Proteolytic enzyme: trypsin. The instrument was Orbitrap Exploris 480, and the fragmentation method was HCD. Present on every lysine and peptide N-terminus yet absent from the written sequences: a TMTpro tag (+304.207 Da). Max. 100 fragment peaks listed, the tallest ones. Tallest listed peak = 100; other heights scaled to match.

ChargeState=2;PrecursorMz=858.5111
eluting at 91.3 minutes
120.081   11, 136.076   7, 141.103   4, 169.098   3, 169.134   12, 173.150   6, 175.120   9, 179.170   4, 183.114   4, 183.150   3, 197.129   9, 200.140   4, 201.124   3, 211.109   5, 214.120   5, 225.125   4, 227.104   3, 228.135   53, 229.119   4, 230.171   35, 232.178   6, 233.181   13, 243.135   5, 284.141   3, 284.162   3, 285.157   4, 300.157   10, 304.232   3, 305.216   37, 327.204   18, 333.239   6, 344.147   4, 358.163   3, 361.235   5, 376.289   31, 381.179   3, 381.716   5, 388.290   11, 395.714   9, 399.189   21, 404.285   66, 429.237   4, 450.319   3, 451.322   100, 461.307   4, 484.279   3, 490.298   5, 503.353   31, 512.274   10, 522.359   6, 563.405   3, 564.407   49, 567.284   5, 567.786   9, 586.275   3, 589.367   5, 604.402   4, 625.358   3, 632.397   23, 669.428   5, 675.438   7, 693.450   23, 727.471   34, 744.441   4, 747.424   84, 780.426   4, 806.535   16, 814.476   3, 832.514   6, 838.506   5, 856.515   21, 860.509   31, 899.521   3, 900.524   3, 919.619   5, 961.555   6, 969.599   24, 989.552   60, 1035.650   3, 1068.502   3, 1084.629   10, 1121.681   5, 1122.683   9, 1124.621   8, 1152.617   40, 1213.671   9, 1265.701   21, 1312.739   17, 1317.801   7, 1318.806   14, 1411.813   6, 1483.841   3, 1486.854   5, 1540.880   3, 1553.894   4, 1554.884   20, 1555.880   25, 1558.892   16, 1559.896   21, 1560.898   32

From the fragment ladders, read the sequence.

The precursor, m/z 858.5111 with charge state 2+, has neutral mass 1715.008 Da.

Series: y; read from: C-terminus; start: water plus a proton (19.018):
y1 451.322: +432.304 = K(+304.21)
y2 564.407: +113.085 = L/I
y3 727.471: +163.064 = Y
y4 856.515: +129.044 = E
y5 969.599: +113.084 = L/I
y6 1084.629: +115.030 = D
y7 1213.671: +129.042 = E
y8 1312.739: +99.068 = V
MH+ exceeds the last y ion by 403.28, corresponding to V with the terminal +304.21

b ions: N-terminus first, starting mass one proton (1.007):
b1 404.285: +403.278 = V with the terminal +304.21
b2 503.353: +99.068 = V
b3 632.397: +129.044 = E
b4 747.424: +115.027 = D
b5 860.509: +113.085 = L/I
b6 989.552: +129.043 = E
b7 1152.617: +163.065 = Y
b8 1265.701: +113.084 = L/I
From: last b ion; to: whole peptide (MH+ - H2O); difference: 432.30 = K(+304.21)

For the matched peptide, VVEDIEYLK, the calculated mass is 1715.000 Da. Caveat: nothing in these steps tells L from I.

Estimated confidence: very high, 99%
Peak assignments: y1 = 451.32, y2 = 564.41, y3 = 727.47, y4 = 856.52, y5 = 969.60, y6 = 1084.63, y7 = 1213.67, y8 = 1312.74, b1 = 404.29, b2 = 503.35, b3 = 632.40, b4 = 747.42, b5 = 860.51, b6 = 989.55, b7 = 1152.62, b8 = 1265.70, y4-H2O = 838.51, a1 = 376.29, a3 = 604.40, a5 = 832.51, a6 = 961.56, a7 = 1124.62, VE-CO internal = 201.12, VE-H2O internal = 211.11, IE-H2O internal = 225.13, VE internal = 229.12, IE internal = 243.14, VED internal = 344.15, EDI internal = 358.16, imm(Y) = 136.08, whole tag = 305.22